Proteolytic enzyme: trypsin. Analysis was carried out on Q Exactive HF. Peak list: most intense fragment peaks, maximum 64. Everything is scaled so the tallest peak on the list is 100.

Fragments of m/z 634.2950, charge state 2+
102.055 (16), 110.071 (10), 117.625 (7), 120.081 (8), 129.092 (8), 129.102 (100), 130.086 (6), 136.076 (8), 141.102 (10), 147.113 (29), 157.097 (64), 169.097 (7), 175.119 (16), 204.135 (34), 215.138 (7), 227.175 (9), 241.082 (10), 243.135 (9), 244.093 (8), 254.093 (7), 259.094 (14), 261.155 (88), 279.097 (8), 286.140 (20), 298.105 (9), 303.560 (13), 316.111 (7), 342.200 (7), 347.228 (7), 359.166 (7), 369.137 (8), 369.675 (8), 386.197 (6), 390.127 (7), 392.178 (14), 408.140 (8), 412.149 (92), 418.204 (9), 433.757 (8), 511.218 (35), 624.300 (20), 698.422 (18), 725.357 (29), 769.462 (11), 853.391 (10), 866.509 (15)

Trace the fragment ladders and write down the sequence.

The precursor is at m/z 634.2950, its charge is 2+, and its neutral mass is 1266.575 Da.

The y ions, taken from the C-terminus, build up from water plus a proton (19.018):
y1 147.113: +128.095 = K
y2 204.135: +57.022 = G
y3 261.155: +57.020 = G
y4 412.149: +150.994 = C(+47.98)
y5 511.218: +99.069 = V
y6 624.300: +113.082 = L/I
y7 725.357: +101.057 = T
From: last y ion; to: whole peptide (MH+); difference: 542.23 = an unresolved gap

Beginning at a proton (1.007), read the b ions from the N-terminus:
b(n) 157.097: +156.090 = perhaps R, or G + V (order unknown)
b(n) 286.140: +129.043 = E

b 286.140 plus y 725.357 differs from the neutral mass plus two protons by 257.09 = perhaps E + Q (order unknown)

Together the steps give <156.090>E<257.09>TLVC(+47.98)GGK, with each open stretch written as its mass. L is written for L/I.

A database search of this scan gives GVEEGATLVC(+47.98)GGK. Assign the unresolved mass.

156.090: GV, 156.090 by calculation
257.09: EGA, 257.101 by calculation
Peptide mass: 1266.576 Da (calculated).

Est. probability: 90%
Identified fragments: 102.055 = E immonium | 129.102 = a2 | 130.086 = y1-NH3 | 147.113 = y1 | 157.097 = b2 | 204.135 = y2 | 215.138 = TL internal | 241.082 = EE-H2O internal | 259.094 = EE internal | 261.155 = y3 | 286.140 = b3 | 298.105 = EEG-H2O internal | 316.111 = EEG internal | 412.149 = y4 | 418.204 = y9-H2O++ | 511.218 = y5 | 624.300 = y6 | 725.357 = y7